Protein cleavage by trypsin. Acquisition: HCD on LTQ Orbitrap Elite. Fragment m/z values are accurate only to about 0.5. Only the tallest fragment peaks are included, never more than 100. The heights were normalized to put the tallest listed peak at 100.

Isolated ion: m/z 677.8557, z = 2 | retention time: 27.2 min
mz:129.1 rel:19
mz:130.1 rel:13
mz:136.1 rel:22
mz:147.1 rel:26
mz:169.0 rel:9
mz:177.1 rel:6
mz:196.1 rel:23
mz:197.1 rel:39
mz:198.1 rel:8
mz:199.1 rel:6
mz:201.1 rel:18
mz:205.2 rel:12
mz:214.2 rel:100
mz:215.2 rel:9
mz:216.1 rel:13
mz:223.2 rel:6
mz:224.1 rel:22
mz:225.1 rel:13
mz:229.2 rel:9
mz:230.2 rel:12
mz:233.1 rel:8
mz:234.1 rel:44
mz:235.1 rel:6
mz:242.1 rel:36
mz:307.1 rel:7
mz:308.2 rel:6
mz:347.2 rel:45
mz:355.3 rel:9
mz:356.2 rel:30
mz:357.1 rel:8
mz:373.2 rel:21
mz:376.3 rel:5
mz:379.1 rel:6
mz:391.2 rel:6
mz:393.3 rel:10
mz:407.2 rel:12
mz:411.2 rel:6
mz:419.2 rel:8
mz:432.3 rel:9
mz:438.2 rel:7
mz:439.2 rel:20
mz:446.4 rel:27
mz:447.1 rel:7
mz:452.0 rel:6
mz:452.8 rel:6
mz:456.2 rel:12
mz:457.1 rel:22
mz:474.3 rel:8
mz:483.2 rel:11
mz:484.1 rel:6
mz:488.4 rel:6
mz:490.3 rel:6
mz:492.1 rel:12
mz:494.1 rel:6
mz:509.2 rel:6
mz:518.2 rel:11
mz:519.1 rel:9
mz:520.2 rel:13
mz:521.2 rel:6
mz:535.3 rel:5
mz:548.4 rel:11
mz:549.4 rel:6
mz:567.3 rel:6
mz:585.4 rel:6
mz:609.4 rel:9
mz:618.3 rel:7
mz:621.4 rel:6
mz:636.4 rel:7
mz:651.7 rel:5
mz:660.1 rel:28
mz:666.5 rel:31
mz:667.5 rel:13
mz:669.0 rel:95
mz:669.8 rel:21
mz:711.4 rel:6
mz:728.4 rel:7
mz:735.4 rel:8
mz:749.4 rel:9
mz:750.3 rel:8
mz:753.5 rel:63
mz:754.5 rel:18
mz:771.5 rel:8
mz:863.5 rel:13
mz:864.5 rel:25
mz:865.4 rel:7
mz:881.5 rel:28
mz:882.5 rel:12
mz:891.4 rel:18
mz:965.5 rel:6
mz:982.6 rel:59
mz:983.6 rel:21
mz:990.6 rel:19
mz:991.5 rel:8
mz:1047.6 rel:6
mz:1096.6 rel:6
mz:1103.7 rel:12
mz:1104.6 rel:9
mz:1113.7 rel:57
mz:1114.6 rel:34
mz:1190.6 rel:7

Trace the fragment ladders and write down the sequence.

For precursor m/z 677.8557 and charge 2+: neutral mass 1353.697 Da.

y series from the C-terminal end, starting value H2O + H+ (19.018):
y1 147.1: +128.1 = K/Q
y2 234.1: +87.0 = S
y3 347.2: +113.1 = L/I
y4 446.4: +99.2 = V
y5 609.4: +163.0 = Y
y6 666.5: +57.1 = G
y7 753.5: +87.0 = S
y8 881.5: +128.0 = K/Q
y9 982.6: +101.1 = T
y10 1113.7: +131.1 = M
Beyond the last y ion, up to the whole peptide (MH+): 241.0 = possibly K/Q + L/I (order not shown)

b series, reading in from the N-terminus, initial value a proton (1.007):
b2 242.1: +241.1 = possibly K/Q + L/I (order not shown)
b3 373.2: +131.1 = M
b4 474.3: +101.1 = T

The steps fix {241.1}MT(K/Q)SGYVLS(K/Q), where a mass stands for residues that they leave open. Each L may be isoleucine.

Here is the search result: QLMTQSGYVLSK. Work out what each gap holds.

QL accounts for the 241.1 gap (calc. 241.143).
Whole peptide: calculated 1353.696 Da, measured 1353.697.

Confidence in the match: 99%
Fragment ions:
m/z 147.1: y1
m/z 234.1: y2
m/z 347.2: y3
m/z 446.4: y4
m/z 609.4: y5
m/z 666.5: y6
m/z 753.5: y7
m/z 881.5: y8
m/z 982.6: y9
m/z 492.1: y9²⁺
m/z 1113.7: y10
m/z 242.1: b2
m/z 373.2: b3
m/z 474.3: b4
m/z 129.1: y1-H2O
m/z 216.1: y2-H2O
m/z 735.4: y7-H2O
m/z 863.5: y8-H2O
m/z 864.5: y8-NH3
m/z 965.5: y9-NH3
m/z 1096.6: y10-NH3
m/z 224.1: b2-H2O
m/z 355.3: b3-H2O
m/z 356.2: b3-NH3
m/z 456.2: b4-H2O
m/z 457.1: b4-NH3
m/z 585.4: b5-NH3
m/z 728.4: b7-H2O
m/z 891.4: b8-H2O
m/z 990.6: b9-H2O
m/z 1103.7: b10-H2O
m/z 1190.6: b11-H2O
m/z 214.2: a2
m/z 669.0: precursor-H2O²⁺
m/z 136.1: imm. Y
m/z 357.1: b3-NH3 M+1
m/z 667.5: y6 M+1
m/z 754.5: y7 M+1
m/z 865.4: y8-NH3 M+1
m/z 882.5: y8 M+1
m/z 983.6: y9 M+1
m/z 1114.6: y10 M+1